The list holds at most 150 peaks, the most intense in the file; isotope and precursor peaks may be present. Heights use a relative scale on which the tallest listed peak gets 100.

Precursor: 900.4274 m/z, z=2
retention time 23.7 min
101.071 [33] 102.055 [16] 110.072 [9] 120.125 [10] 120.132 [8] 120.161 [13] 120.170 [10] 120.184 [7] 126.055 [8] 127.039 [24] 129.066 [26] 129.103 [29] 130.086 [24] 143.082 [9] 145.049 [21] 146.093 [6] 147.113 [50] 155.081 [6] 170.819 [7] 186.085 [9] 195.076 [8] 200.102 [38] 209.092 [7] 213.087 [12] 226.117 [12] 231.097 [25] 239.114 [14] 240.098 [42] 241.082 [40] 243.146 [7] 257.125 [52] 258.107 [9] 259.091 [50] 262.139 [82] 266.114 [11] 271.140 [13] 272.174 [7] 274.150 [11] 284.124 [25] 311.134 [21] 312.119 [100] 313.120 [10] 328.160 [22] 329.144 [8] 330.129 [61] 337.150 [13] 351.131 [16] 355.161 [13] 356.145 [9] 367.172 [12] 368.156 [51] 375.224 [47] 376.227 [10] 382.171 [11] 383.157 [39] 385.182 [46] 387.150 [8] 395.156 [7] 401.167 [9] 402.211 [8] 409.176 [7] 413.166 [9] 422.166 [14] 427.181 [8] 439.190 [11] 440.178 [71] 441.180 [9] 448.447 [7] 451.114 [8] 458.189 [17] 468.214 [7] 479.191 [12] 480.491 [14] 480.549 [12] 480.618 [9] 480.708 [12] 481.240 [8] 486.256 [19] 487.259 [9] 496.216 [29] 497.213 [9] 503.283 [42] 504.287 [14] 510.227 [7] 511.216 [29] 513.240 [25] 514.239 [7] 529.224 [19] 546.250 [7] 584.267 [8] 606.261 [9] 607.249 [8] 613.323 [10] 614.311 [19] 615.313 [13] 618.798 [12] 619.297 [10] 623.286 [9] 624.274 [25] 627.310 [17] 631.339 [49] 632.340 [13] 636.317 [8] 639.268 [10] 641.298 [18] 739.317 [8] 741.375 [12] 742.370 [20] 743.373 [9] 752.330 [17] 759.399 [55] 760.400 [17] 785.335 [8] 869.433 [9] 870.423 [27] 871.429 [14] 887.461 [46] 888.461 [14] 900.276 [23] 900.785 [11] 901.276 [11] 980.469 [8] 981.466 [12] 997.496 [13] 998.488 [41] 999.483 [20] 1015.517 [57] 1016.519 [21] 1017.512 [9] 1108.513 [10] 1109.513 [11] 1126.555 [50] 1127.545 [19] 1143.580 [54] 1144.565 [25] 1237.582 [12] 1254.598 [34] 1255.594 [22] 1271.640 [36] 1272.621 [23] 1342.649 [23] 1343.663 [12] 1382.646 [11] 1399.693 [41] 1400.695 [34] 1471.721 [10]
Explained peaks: 147.11 = y1+ +K, 262.14 = y2+ +D, 375.22 = y3+ +L, 503.28 = y4+ +Q, 631.34 = y5+ +Q, 759.40 = y6+ +Q, 887.46 = y7+ +Q, 1015.52 = y8+ +Q, 1143.58 = y9+ +Q, 1271.64 = y10+ +Q, 636.32 = y10++, 1399.69 = y12+ +GA, 259.09 = b2+ +EE, 330.13 = b3+ +A, 401.17 = b4+ +A, 458.19 = b5+ +G, 529.22 = b6+ +A, 785.34 = b8+ +QQ, 129.10 = y1-H2O+, 130.09 = y1-NH3+, 486.26 = y4-NH3+, 613.32 = y5-H2O+, 614.31 = y5-NH3+, 742.37 = y6-NH3+, 870.42 = y7-NH3+, 997.50 = y8-H2O+, 998.49 = y8-NH3+, 1126.56 = y9-NH3+, 1254.60 = y10-NH3+, 627.31 = y10-H2O++, 1382.65 = y12-NH3+, 241.08 = b2-H2O+, 312.12 = b3-H2O+, 383.16 = b4-H2O+, 440.18 = b5-H2O+, 511.22 = b6-H2O+, 639.27 = b7-H2O+, 102.06 = a1+, 231.10 = a2+, 129.07 = internal-AG, 143.08 = internal-AA, 200.10 = internal-AQ, 257.13 = internal-QQ, 271.14 = internal-AAGA, 328.16 = internal-AQQ, 329.14 = internal-EAAG, 385.18 = internal-QQQ, 513.24 = internal-QQQQ, 101.07 = imm(Q), 313.12 = b3-H2O+ M+1, 376.23 = y3+ M+1, 441.18 = b5-H2O+ M+1, 487.26 = y4-NH3+ M+1, 504.29 = y4+ M+1, 514.24 = internal-QQQQ M+1, 615.31 = y5-NH3+ M+1, 632.34 = y5+ M+1, 743.37 = y6-NH3+ M+1, 760.40 = y6+ M+1, 871.43 = y7-NH3+ M+1, 888.46 = y7+ M+1, 999.48 = y8-NH3+ M+1, 1016.52 = y8+ M+1, 1255.59 = y10-NH3+ M+1, 1400.70 = y12+ M+1
Peptide matches: {"EEAAGAQQQQQQQLDK": 0.99}
Bonds covered: 14 of 15 | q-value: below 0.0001 | Taxon: Drosophila melanogaster | Precursor neutral mass: 1798.840 Da | Residues the ladder does not order: none

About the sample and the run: Sample origin: Drosophila melanogaster. Enzyme: trypsin. MS2 spectra: HCD, acquired on Q Exactive.